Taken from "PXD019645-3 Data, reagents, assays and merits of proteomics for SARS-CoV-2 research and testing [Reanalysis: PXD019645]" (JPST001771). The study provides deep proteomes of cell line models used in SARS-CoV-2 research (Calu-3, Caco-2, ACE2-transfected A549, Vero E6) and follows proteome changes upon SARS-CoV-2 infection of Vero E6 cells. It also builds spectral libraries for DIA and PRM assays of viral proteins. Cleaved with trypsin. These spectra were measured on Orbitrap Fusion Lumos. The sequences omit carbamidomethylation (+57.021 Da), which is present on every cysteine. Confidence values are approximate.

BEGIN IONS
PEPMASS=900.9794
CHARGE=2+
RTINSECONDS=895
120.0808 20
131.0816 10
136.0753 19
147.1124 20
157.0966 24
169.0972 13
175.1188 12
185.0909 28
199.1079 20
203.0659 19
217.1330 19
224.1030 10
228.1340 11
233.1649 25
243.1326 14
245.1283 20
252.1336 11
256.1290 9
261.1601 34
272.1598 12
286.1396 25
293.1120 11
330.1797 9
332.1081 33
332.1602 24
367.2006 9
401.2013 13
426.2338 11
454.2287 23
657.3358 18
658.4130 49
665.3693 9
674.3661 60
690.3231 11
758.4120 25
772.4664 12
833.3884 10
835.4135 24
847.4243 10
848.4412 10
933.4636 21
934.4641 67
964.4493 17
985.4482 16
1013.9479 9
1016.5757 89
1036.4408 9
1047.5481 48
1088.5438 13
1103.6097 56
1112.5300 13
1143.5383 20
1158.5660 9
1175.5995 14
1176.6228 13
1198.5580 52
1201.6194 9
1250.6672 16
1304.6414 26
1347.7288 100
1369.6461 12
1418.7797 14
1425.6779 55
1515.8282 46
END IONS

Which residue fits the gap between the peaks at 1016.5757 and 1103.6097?
The peaks are 87.0340 apart, matching serine (S) with residue mass 87.0320.

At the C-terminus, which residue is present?
K, that is, lysine.

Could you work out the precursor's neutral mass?
First m/z − 1.00728, then × 2: 1799.944 Da.

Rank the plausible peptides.
SPTPAPFSPFNPTSLIK, confident

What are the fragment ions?
immonium F = 120.0808, y1 = 147.1124, a2 = 157.0966, int(PA) = 169.0972, b2 = 185.0909, int(PT) = 199.1079, int(PF-28) = 217.1330, int(PF) = 245.1283, b3 = 286.1396, int(PFS) = 332.1602, a5 = 426.2338, b5 = 454.2287, y6 = 658.4130, y12-18^2+ = 665.3693, y12^2+ = 674.3661, int(PFSPFN) = 690.3231, y14^2+ = 758.4120, y9 = 1016.5757, y10 = 1103.6097, b11 = 1143.5383, y11 = 1250.6672, y12 = 1347.7288, y13 = 1418.7797, y14 = 1515.8282

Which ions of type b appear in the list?
b2, b3, b5 and b11.

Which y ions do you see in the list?
y1, y6, y9, y10, y11, y12, y13 and y14.

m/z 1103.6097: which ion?
The ion y10 gives the peak at m/z 1103.6097; it corresponds to the last 10 residues (SPFNPTSLIK), charge 1+.